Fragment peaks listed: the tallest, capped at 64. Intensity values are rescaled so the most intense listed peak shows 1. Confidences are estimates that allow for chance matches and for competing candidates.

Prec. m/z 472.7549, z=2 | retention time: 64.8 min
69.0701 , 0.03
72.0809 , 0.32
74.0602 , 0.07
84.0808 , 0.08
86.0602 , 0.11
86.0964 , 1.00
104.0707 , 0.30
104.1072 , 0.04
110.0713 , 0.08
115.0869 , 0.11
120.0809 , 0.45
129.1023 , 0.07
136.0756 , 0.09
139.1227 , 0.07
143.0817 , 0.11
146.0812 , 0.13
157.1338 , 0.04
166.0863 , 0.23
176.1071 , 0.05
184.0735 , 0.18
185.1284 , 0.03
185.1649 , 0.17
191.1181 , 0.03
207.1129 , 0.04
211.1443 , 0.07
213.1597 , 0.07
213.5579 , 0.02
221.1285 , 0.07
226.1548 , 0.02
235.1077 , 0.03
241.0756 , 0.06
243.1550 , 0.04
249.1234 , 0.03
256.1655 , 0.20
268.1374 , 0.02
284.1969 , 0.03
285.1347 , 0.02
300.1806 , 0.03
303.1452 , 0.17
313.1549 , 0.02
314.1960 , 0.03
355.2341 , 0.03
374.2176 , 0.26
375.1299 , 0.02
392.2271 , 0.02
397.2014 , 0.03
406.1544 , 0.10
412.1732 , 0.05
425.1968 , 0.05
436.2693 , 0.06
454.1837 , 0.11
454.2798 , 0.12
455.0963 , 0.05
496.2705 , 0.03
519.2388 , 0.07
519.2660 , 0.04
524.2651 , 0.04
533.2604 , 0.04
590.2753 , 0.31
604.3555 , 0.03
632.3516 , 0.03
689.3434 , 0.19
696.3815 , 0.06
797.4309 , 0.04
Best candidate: AAIVALCHF (0.99)
PTMs: none
Chemical formula: C44H69N11O10S
Error: +0.3 ppm
Explained intensity: 59%
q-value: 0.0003
Taxon: Homo sapiens
Measured neutral mass: 943.495 Da
Annotated peaks: [(72.0809, "immonium V"), (86.0964, "immonium L/I"), (110.0713, "immonium H"), (115.0869, "a2"), (120.0809, "immonium F"), (143.0817, "b2"), (157.1338, "int. AI-28"), (166.0863, "y1"), (185.1284, "int. AI"), (185.1649, "int. IV-28"), (213.1597, "int. IV"), (241.0756, "int. CH"), (256.1655, "b3"), (284.1969, "int. AIV"), (285.1347, "y2-18"), (303.1452, "y2"), (355.2341, "b4"), (406.1544, "y3"), (425.1968, "int. ALCH"), (519.2388, "y4"), (590.2753, "y5"), (689.3434, "y6")]

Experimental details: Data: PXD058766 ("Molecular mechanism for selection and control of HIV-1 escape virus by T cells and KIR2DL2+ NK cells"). Species listed for the study: Homo sapiens and Human immunodeficiency virus 1. HLA class I-peptide complexes immunoprecipitated with W6/32 from infected cells, acid-eluted, RP-HPLC pre-fractionated into odd/even pools; nanoLC C18 60 min gradient, Q Exactive HF-X DDA, HCD. The experiment did not involve protease digestion of the sample.